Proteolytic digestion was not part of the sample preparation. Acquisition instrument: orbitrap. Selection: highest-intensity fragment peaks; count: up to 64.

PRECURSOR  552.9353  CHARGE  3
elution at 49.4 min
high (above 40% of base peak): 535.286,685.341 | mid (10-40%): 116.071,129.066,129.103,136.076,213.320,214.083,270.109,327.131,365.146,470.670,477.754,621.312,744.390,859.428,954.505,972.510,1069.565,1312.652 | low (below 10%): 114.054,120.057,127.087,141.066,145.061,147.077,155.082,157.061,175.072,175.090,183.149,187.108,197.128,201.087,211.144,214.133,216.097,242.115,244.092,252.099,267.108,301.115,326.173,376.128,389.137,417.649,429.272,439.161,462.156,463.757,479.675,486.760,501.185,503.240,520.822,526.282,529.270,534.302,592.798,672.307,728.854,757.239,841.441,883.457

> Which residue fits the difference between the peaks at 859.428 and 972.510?
Delta = 113.082; match: leucine or isoleucine (L/I) (residue mass 113.084).

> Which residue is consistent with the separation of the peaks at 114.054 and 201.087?
With a residue mass of 87.032, serine (S) matches the gap of 87.033.

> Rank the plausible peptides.
[Acetyl]-ASSGAGDPLDSKRGEAP (prob. 0.99)

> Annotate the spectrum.
y10++	535.286
y14++	685.341
y13+	1312.652
y10+	1069.565
y9-H2O++	477.754
y8+	859.428
y9-H2O+	954.505
y12++	621.312
y1+	116.071
b3-H2O+	270.109
internal GA	129.066
b4-H2O+	327.131
y9+	972.510
internal PL-CO	183.149
y15++	728.854
b2+	201.087
internal SS-CO	147.077
y9++	486.760
b1+	114.054
y2+	187.108
internal SG	145.061
internal SS-H2O	157.061
internal SS	175.072
internal GAGD	301.115
y5+	529.270
internal AGD	244.092
internal DPL	326.173
y11++	592.798
y10-H2O++	526.282
internal PL	211.144
internal SGA	216.097

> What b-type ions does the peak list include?
b1 and b2.

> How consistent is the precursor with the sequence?
The deviation from the calculated m/z of 552.9323 is +5.4 ppm.

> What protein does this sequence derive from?
Cytochrome c oxidase assembly factor 3 homolog, mitochondrial (COA3, Q9Y2R0), residues 2 to 18.

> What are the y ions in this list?
y1, y2, y5, y8, y9, y10, y11, y12, y13, y14 and y15.